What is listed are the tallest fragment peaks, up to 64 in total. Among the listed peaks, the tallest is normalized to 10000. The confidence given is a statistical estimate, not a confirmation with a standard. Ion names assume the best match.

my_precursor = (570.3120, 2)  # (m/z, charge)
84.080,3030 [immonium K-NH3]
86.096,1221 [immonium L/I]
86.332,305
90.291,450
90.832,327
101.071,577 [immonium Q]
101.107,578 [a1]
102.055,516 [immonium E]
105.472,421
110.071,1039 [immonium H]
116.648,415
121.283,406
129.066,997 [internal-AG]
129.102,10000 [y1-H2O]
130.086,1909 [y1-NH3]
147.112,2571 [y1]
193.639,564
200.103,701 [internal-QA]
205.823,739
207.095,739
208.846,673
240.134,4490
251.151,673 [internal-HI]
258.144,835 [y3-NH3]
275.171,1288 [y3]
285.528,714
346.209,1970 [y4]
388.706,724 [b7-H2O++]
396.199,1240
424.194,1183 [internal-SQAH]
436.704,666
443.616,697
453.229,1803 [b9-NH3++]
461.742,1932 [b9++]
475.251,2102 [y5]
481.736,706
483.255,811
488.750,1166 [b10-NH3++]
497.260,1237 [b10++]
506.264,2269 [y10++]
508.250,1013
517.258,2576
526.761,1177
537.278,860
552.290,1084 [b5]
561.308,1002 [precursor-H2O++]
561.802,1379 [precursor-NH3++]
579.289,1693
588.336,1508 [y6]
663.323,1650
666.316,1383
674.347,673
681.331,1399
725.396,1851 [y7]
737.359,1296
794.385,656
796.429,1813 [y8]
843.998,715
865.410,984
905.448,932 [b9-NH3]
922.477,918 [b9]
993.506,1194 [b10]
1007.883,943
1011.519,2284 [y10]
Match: KSQAHIEAGAK
Match confidence: 0.99
Modified residues: none; Elemental formula: C48H82N16O16; Explained intensity: 63%; Bond coverage: 9 of 10; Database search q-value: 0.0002; Precursor neutral mass: 1138.609 Da; Cleavage: one end was not made by the enzyme

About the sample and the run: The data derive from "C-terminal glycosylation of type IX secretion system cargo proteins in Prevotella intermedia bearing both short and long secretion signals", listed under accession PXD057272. The sample is from Prevotella intermedia ATCC 25611 = DSM 20706. Sample details: strain: ATCC 25611; medium: brain-heart infusion and tryptic soy broth with hemin, vitamin K and cysteine; time: 24 h growth. Proteolysis was carried out with trypsin. Acquisition was done on Orbitrap Fusion Lumos.